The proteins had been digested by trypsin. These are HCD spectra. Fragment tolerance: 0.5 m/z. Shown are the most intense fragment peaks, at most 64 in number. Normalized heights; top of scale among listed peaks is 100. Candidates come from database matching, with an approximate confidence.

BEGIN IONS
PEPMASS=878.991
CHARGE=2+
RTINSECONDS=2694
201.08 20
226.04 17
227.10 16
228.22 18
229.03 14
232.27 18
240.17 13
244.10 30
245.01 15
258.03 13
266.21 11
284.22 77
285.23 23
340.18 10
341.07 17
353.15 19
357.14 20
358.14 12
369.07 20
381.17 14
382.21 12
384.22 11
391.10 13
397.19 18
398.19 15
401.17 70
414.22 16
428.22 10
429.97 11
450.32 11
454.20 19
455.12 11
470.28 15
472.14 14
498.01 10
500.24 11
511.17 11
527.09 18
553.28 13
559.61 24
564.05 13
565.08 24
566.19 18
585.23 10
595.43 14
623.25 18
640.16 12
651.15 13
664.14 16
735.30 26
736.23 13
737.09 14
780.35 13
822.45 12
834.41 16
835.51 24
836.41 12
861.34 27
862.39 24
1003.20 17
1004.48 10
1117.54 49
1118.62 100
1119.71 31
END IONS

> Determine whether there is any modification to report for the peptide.
Nope.

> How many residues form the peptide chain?
It has 17 residues.

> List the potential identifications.
GIILNEPSVVAVDTTTK (99%)

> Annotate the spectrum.
450.32 -> y4, 565.08 -> y5, 664.14 -> y6, 735.30 -> y7, 834.41 -> y8, 1117.54 -> y11, 284.22 -> b3, 397.19 -> b4, 511.17 -> b5, 640.16 -> b6, 266.21 -> b3-H2O, 623.25 -> b6-NH3, 1004.48 -> b10-H2O, 736.23 -> y7 13C

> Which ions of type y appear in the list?
y4, y5, y6, y7, y8 and y11.

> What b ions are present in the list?
b3, b4, b5 and b6.

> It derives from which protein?
Cell shape-determining protein MreBH (mreBH, P39763), residues 24 to 40.